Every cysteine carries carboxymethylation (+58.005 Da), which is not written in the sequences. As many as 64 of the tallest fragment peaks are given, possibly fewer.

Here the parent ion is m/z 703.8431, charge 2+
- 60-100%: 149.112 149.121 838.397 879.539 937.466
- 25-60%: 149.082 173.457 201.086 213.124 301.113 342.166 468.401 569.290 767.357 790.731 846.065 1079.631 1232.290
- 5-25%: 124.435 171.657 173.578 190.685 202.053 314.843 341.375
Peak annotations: 767.357 (y6); 838.397 (y7); 937.466 (y8); 213.124 (b2); 342.166 (b3); 569.290 (b5)
Candidates, best first:
  [Formyl]-IAEQVASFQEEK (toss-up)

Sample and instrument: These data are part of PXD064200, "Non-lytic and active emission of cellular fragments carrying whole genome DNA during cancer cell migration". Species sampled: Mus musculus. Cleavage enzyme: trypsin. Measurements were performed with Orbitrap Fusion as the instrument.